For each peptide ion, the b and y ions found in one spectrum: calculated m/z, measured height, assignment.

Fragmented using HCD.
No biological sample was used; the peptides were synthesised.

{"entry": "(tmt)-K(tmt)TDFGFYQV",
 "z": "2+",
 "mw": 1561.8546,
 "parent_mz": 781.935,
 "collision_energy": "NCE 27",
 "data": [[723.3951, 100, "b(8)++"], [659.3658, 51, "b(7)++"], [577.8342, 27, "b(6)++"], [803.5027, 13, "b(3)"], [246.1448, 10, "y(2)"], [1154.6610, 7, "b(6)"], [1317.7244, 7, "b(7)"], [409.2082, 6, "y(3)"], [504.2999, 5, "b(5)++"], [475.7892, 4, "b(4)++"], [760.3665, 4, "y(6)"], [587.4281, 3, "b(1)"], [1007.5926, 3, "b(5)"], [950.5712, 2, "b(4)"], [688.4758, 1, "b(2)"]]}

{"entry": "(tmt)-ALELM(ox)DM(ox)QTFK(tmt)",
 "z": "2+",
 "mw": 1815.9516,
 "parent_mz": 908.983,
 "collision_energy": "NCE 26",
 "data": [[543.3340, 100, "b(3)"], [376.2757, 80, "y(1)"], [899.4858, 80, "y(5)"], [918.4804, 80, "b(6)"], [301.2073, 60, "b(1)"], [414.2914, 60, "b(2)"], [656.4180, 60, "b(4)"], [523.3442, 40, "y(2)"], [624.3918, 40, "y(3)"], [752.4504, 20, "y(4)"], [803.4534, 20, "b(5)"], [1014.5128, 20, "y(6)"], [1274.6322, 20, "y(8)"]]}

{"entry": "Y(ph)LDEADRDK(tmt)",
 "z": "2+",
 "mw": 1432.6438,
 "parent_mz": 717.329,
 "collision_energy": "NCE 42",
 "data": [[481.7589, 100, "y(6)++"], [376.2757, 99, "y(1)"], [491.3027, 69, "y(2)"], [417.2375, 55, "y(5)++"], [357.1210, 33, "b(2)"], [1058.3827, 21, "b(8)"], [539.2723, 18, "y(7)++"]]}

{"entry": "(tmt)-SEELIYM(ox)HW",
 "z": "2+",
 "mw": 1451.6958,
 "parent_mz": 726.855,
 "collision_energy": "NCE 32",
 "data": [[801.4556, 100, "b(5)"], [964.5189, 77, "b(6)"], [688.3715, 62, "b(4)"], [342.1561, 48, "y(2)"], [1111.5543, 44, "b(7)"], [575.2874, 22, "b(3)"], [624.8102, 10, "b(8)++"], [205.0972, 7, "y(1)"], [489.1915, 6, "y(3)"], [446.2448, 5, "b(2)"], [652.2548, 5, "y(4)"], [317.2022, 3, "b(1)"], [1248.6132, 2, "b(8)"]]}